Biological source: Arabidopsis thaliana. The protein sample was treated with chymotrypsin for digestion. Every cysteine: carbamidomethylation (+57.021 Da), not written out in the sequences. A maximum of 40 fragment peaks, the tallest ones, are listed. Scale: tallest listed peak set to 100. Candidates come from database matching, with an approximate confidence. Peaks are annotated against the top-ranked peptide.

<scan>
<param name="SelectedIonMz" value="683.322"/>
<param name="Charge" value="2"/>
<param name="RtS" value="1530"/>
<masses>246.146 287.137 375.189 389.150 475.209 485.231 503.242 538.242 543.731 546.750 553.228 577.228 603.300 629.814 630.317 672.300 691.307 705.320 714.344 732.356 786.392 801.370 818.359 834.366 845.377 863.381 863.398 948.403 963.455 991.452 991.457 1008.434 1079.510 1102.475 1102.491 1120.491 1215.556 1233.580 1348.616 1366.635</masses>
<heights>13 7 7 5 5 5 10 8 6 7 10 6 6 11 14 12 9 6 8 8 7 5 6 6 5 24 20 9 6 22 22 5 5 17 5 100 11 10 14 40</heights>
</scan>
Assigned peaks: [(246.146, "y2"), (287.137, "b3"), (375.189, "y3"), (389.150, "internal MQE"), (485.231, "y4-18"), (503.242, "y4"), (714.344, "b7-18"), (732.356, "b7"), (845.377, "b8-18"), (863.398, "b8"), (963.455, "a9"), (991.452, "b9"), (1079.510, "y9"), (1102.491, "b10-18"), (1120.491, "b10"), (1215.556, "b11-18"), (1233.580, "b11")]
Best candidate: TANEKSTMQELN
Probability: 99%
Alternatives: none
Modified residues: none
Calculated mass: 1364.6242 Da
Explained intensity: 49%
Bond coverage: 6 of 11
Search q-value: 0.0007
Protein: Keratin, type I cytoskeletal 9 (KRT9, P35527)
Position in protein: 150-161
Protein's organism: Homo sapiens
Neutral mass: 1364.629 Da
Residues the ladder does not order: T1-N3, E4-T7